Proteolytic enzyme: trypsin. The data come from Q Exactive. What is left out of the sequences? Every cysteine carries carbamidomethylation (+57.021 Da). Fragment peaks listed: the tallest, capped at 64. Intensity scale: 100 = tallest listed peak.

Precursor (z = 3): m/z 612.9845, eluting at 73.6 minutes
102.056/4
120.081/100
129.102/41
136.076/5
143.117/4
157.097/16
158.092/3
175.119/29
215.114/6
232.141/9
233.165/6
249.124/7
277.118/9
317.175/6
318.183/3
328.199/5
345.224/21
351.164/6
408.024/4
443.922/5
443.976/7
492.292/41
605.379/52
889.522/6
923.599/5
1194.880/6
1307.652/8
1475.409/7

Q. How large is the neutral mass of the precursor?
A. That works out to 1835.932 Da: (m/z − 1.00728) × 3.

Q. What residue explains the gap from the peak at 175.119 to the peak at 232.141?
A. Observed 57.022, residue mass 57.021, matched to glycine (G).

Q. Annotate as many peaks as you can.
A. 175.119 [y1 +R]; 232.141 [y2 +G]; 345.224 [y3 +L]; 492.292 [y4 +F]; 605.379 [y5 +I]; 889.522 [y8 +NGL]; 157.097 [b2 +GV]; 158.092 [y1-17]; 215.114 [y2-17]; 328.199 [y3-17]; 129.102 [a2]; 249.124 [int(FE-28)]; 277.118 [int(FE)]; 318.183 [int(FLG)]; 102.056 [E immonium]; 120.081 [F immonium]

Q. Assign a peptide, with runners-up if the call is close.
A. GVFEPSMAENGLIFLGR, 0.99

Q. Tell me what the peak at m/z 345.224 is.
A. m/z 345.224 is labelled y3, which refers to the last 3 residues (LGR), charge 1+.